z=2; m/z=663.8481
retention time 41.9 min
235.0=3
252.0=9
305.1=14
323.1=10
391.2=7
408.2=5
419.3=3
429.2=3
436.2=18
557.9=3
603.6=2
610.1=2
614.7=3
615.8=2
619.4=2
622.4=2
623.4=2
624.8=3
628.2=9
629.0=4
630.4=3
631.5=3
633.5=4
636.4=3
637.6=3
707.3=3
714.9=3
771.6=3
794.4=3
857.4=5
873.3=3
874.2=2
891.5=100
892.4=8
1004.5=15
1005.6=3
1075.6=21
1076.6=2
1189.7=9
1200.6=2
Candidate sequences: {"HNALPSGSLQFR": "99%"}
Modified residues: none | Elemental formula: C58H91N19O17 | Theoretical neutral mass: 1325.6840 Da | Precursor mass error: -1.8 ppm | Share of listed intensity explained: 73% | Backbone bonds with an ion: 6 of 11 | Residues whose order the peaks leave open: G7-R12
Peaks accounted for:
707.3: y6
794.4: y7
891.5: y8
1004.5: y9
1075.6: y10
1189.7: y11
252.0: b2
323.1: b3
436.2: b4
235.0: b2-NH3
419.3: b4-NH3
408.2: a4
305.1: b3-H2O or y2-NH3
892.4: y8 13C
1076.6: y10 13C

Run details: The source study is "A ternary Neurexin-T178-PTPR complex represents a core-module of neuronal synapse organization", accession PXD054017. The study covers Mus musculus and Rattus norvegicus. Experimental condition: material: brain membrane fraction; treatment: affinity purification with anti-NRX1A; method: Orbitrap Elite, CID top10. Digestion of the proteins employed trypsin. Fragmentation method: CID. Fragments were measured at unit resolution, so match them within 0.5 m/z.